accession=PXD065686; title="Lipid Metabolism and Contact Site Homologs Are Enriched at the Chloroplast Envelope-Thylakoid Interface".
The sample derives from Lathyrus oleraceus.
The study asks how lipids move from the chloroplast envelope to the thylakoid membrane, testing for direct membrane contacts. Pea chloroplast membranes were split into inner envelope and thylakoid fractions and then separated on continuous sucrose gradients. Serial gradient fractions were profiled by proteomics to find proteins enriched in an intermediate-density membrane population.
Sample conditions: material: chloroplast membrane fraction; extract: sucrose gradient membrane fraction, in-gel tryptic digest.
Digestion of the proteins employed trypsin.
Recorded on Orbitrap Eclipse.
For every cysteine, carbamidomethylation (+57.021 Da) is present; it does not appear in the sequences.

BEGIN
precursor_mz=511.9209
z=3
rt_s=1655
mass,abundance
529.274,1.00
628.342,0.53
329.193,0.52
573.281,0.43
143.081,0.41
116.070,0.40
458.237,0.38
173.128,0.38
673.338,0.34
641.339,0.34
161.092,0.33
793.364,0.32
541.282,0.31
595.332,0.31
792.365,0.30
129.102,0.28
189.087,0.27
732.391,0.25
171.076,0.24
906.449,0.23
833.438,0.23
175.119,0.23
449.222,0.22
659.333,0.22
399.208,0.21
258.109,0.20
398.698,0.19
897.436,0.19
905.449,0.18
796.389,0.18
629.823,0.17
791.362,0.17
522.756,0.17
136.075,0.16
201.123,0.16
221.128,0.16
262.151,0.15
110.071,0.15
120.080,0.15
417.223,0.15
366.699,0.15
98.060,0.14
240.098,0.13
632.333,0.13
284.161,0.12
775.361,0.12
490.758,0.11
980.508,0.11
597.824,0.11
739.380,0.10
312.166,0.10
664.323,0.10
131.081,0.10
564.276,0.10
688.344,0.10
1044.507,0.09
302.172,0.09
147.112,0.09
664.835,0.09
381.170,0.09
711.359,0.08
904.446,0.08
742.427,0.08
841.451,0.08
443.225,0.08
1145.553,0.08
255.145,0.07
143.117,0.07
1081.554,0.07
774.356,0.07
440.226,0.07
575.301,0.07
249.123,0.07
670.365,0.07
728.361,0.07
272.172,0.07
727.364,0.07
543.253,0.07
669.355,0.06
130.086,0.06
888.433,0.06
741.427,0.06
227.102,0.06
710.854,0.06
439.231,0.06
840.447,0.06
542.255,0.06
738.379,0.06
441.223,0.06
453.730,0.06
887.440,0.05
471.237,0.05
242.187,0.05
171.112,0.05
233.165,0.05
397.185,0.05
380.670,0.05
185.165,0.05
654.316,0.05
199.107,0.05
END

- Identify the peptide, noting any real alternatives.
  - STSLTFTHM[+15.9949]LHSR 0.99

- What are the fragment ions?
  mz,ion
573.281,y9^2
673.338,y11^2
641.339,y11-CH4SO^2
161.092,a2
541.282,y9-CH4SO^2
595.332,y5-CH4SO
189.087,b2
732.391,y6-CH4SO
171.076,b2-H2O
833.438,y7-CH4SO
175.119,y1
449.222,y7^2
659.333,y5
399.208,y3
258.109,b3-H2O
398.698,y6^2
897.436,y7
796.389,y6
629.823,y10^2
522.756,y8^2
262.151,y2
110.071,immonium H
120.080,immonium F
417.223,y7-CH4SO^2
366.699,y6-CH4SO^2
284.161,int. TSL-H2O
490.758,y8-CH4SO^2
980.508,y8-CH4SO
597.824,y10-CH4SO^2
564.276,y9-H2O^2
1044.507,y8
302.172,int. TSL
1145.553,y9
1081.554,y9-CH4SO
Apparently also in the isolation window: LKM[+15.9949]EGSEIVAEGPR/3 at m/z 511.26, with b2 242.187, y2 272.172, y3 329.193, y4 458.237, y5 529.274, y6 628.342, y7 741.427, b7 791.362, b8 904.446